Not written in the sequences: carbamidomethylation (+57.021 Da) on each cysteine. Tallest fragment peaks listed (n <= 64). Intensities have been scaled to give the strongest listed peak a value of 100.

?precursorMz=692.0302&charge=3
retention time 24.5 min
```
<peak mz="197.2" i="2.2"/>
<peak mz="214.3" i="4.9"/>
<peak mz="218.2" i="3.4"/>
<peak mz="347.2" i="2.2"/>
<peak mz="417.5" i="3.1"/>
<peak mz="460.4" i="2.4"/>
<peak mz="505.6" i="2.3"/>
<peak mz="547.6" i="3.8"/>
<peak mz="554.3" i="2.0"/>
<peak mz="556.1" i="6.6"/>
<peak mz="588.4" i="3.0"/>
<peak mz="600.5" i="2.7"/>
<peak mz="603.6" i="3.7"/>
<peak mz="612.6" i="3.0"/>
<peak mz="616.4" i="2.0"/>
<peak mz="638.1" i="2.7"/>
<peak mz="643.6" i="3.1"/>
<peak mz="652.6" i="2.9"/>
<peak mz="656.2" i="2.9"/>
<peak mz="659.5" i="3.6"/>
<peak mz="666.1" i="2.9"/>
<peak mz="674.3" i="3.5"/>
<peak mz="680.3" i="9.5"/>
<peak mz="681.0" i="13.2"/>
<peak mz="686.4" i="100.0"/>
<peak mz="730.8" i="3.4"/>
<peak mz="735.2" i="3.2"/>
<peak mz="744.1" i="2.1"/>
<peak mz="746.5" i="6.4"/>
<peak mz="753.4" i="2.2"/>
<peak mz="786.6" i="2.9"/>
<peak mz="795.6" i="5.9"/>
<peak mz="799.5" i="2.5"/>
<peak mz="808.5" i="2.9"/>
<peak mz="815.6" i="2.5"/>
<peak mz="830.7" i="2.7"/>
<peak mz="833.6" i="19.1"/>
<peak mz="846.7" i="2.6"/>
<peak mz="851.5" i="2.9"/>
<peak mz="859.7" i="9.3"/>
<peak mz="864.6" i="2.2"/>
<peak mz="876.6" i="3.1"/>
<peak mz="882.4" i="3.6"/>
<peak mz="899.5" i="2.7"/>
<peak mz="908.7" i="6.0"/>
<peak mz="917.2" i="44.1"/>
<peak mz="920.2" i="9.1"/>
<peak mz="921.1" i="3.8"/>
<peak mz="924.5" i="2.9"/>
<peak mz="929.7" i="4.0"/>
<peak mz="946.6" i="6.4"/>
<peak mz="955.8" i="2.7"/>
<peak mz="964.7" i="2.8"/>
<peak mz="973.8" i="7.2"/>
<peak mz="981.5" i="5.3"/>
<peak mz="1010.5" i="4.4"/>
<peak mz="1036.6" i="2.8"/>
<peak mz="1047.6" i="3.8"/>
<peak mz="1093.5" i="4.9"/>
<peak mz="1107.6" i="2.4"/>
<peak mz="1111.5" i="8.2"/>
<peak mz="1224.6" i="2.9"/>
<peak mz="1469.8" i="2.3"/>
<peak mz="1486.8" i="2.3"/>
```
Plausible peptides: {"QIDQEREQTLSSAKLEAK": "99%"}
Share of listed intensity explained: 65%
Peaks accounted for:
mz,ion
214.3,a2
218.2,y2
347.2,y3
460.4,y4
659.5,y6
686.4,precursor-H2O+++
744.1,b13++
746.5,y7
753.4,b6-NH3
795.6,y14++
815.6,y8-H2O
833.6,y8
859.7,y15++
864.6,b15++
882.4,b7-NH3
899.5,b7
917.2,y16++
920.2,b16-H2O++
946.6,y9
973.8,y17++
1010.5,b8-NH3
1047.6,y10
1111.5,b9-NH3
1224.6,b10-NH3
1469.8,b13-NH3
1486.8,b13

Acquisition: Experimental condition: run type: fraction series; organism: Candidatus Nanohaloarchaeum antarcticus with Halorubrum lacusprofundi (enrichment co-culture); material: cells (whole cell protein extract); extract: SDS-PAGE gel slice, in-gel trypsin digest; fraction: gel slice below 52 kDa. The protein sample was treated with trypsin for digestion. Tandem mass spectra were obtained on Orbitrap Fusion Lumos. Fragment m/z values are accurate only to about 0.5.